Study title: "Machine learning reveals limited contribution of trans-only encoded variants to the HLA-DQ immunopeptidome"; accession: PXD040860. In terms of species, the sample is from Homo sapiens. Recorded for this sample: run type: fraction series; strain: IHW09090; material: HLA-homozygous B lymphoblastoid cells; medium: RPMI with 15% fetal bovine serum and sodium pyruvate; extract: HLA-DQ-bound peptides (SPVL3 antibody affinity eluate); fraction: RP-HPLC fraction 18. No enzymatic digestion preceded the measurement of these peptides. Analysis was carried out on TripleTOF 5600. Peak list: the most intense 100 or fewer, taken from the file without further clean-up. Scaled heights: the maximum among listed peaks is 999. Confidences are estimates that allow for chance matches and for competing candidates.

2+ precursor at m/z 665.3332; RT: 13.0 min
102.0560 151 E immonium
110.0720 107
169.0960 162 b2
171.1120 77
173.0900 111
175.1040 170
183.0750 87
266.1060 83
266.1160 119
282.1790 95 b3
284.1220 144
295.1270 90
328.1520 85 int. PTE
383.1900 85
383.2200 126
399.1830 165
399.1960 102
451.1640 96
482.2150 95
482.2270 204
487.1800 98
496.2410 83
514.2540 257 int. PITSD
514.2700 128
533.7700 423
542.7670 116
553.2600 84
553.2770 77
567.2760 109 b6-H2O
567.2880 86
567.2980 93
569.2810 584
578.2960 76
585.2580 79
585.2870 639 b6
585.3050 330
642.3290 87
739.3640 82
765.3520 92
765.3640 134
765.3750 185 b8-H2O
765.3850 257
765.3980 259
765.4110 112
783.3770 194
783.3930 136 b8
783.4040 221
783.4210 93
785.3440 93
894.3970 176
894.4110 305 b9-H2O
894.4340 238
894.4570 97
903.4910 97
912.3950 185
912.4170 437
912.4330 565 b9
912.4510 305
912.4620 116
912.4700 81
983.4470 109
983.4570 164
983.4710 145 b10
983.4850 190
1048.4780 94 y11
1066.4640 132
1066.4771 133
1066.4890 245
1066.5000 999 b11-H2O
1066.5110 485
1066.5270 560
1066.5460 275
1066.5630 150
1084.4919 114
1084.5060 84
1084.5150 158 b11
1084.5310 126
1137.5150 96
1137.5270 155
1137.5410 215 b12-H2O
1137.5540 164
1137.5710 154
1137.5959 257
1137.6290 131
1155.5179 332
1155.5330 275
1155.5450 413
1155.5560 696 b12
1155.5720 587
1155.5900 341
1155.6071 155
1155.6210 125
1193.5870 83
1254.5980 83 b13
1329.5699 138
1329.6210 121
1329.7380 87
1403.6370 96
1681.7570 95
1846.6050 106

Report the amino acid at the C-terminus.
It is glycine (G).

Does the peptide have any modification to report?
No modification to report.

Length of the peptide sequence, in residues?
Number of residues: 14.

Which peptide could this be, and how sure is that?
APITSDPTEATAVG (confident, 98%)

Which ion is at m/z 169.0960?
m/z 169.0960 is identified as b2, representing the first 2 residues (AP), charge 1+.

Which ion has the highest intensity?
The identity of the m/z 1066.5000 peak is b11-H2O: the first 11 residues (APITSDPTEAT), charge 1+ after loss of water.

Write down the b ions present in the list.
b2, b3, b6, b8, b9, b10, b11, b12 and b13.